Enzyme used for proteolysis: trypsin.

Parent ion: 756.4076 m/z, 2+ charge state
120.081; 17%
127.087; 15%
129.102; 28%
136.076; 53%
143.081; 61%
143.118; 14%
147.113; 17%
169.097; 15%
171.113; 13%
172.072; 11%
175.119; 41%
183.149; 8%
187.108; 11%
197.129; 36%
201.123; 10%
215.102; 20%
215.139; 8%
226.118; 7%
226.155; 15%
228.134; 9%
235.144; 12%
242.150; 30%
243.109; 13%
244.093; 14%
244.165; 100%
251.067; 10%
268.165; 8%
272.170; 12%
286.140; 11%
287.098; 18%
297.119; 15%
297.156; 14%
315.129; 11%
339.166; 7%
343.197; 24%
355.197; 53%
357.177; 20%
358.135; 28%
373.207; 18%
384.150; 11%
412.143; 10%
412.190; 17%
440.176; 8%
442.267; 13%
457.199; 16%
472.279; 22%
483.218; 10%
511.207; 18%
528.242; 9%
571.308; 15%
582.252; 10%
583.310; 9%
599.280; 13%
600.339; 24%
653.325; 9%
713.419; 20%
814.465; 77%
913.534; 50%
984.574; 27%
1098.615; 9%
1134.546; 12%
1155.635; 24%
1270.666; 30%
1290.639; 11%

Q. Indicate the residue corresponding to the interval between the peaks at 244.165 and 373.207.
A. gap=129.042; residue=glutamate (E); residue mass=129.043

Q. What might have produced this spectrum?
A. {"AAVDGNAVTLQVEPK": "99%"}

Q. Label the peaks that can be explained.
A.
mz,ion
147.113,y1
244.165,y2
373.207,y3
472.279,y4
600.339,y5
713.419,y6
814.465,y7
913.534,y8
984.574,y9
1098.615,y10
1155.635,y11
1270.666,y12
143.081,b2
242.150,b3
357.177,b4
528.242,b6
599.280,b7
129.102,y1-H2O
226.155,y2-H2O
355.197,y3-H2O
583.310,y5-NH3
339.166,b4-H2O
582.252,b7-NH3
143.118,internal AV-CO
171.113,internal AV
172.072,internal GN
187.108,internal VD-CO
197.129,internal TL-H2O
201.123,internal VT
215.102,internal VD
215.139,internal TL
228.134,internal QV
243.109,internal GNA
286.140,internal AVD
287.098,internal DGN
343.197,internal TLQ
358.135,internal DGNA
442.267,internal VTLQ

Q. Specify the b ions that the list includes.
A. b2, b3, b4, b6 and b7.

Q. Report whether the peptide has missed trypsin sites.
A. None.

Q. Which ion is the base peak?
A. m/z 244.165 represents y2, namely the last 2 residues (PK), charge 1+.

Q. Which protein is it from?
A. Propionyl-CoA carboxylase alpha chain, mitochondrial (PTSG_01139, F2U0X4, Salpingoeca rosetta), residues 581 to 595.